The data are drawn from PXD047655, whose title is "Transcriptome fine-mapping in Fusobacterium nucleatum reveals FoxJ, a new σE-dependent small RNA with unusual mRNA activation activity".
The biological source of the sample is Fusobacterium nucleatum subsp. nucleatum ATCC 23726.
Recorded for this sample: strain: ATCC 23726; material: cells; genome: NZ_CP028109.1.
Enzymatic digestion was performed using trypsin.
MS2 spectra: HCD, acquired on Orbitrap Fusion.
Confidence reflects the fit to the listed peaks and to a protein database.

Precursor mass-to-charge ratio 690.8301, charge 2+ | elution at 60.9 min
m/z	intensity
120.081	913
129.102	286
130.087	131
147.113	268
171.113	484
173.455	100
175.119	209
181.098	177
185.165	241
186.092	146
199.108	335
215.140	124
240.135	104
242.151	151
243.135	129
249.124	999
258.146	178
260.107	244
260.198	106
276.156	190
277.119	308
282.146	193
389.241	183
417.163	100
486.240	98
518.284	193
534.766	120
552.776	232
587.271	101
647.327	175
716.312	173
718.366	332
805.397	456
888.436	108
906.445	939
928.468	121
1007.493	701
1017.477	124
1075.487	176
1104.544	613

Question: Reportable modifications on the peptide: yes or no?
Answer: The answer is no.

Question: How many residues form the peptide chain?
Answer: Peptide length = 12 residues.

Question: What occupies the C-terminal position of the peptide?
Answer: The residue is lysine (K).

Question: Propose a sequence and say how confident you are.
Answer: FEPTTSAEELEK, probability 99%

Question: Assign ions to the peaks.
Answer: 249.124 is a(2) | 906.445 is y(8) | 120.081 is Imm-F | 1007.493 is y(9) | 1104.544 is y(10) | 171.113 is int(PT-28) | 805.397 is y(7) | 199.108 is int(PT) | 718.366 is y(6) | 277.119 is b(2) | 129.102 is y(1)-18 | 147.113 is y(1) | 552.776 is y(10)(2+) | 518.284 is y(4) | 276.156 is y(2) | 389.241 is y(3) | 258.146 is y(2)-18 | 181.098 is int(PT-18) | 647.327 is y(5) | 130.087 is y(1)-17 | 243.135 is int(EL) | 215.140 is int(EL-28) | 888.436 is y(8)-18 | 587.271 is int(PTTSAE) | 417.163 is int(SAEE)

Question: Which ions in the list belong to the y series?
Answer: y1, y2, y3, y4, y5, y6, y7, y8, y9 and y10.

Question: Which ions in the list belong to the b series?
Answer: b2.